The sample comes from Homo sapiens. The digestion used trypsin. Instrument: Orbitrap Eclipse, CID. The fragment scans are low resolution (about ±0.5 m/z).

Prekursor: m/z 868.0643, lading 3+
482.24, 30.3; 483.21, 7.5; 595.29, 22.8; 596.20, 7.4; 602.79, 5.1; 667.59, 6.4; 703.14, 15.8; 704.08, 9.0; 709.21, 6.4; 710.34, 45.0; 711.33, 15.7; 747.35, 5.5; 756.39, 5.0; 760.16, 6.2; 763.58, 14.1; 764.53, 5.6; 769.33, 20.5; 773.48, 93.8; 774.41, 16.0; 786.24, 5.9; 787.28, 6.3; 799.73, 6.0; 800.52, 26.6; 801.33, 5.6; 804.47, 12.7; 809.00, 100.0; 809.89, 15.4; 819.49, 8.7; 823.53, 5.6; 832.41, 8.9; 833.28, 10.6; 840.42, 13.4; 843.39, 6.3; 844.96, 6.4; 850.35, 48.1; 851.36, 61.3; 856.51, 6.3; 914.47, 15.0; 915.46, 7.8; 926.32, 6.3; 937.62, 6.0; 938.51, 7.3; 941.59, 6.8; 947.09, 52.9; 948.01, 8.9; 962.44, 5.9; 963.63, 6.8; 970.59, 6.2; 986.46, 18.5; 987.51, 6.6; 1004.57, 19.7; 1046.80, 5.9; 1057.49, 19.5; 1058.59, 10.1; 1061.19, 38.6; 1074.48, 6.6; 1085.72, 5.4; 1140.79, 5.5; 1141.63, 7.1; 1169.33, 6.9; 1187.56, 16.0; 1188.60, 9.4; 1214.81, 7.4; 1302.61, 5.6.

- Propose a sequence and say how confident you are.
  (tmtpro)-TDETYC(cam)IDNEALYDIC(cam)FR (confidence 99%)

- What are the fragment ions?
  [(482.24, "y(3)"), (595.29, "y(4)"), (710.34, "y(5)"), (986.46, "y(7)"), (1057.49, "y(8)"), (844.96, "y(13) 2+"), (926.32, "y(14) 2+"), (914.47, "b(5)"), (1074.48, "b(6)"), (1187.56, "b(7)"), (1302.61, "b(8)"), (773.48, "b(10) 2+"), (809.00, "b(11) 2+"), (947.09, "b(13) 2+"), (1004.57, "b(14) 2+"), (1061.19, "b(15) 2+"), (483.21, "y(3) M+1"), (596.20, "y(4) M+1"), (711.33, "y(5) M+1"), (915.46, "b(5) M+1"), (987.51, "y(7) M+1"), (1058.59, "y(8) M+1"), (1188.60, "b(7) M+1")]

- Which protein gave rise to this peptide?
  Tubulin beta-3 chain (TUBB3, Q13509), residues 196 to 213; number of other genes with the same peptide: 5.

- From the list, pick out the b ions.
  b5, b6, b7, b8, b10, b11, b13, b14 and b15.

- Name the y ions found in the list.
  y3, y4, y5, y7, y8, y13 and y14.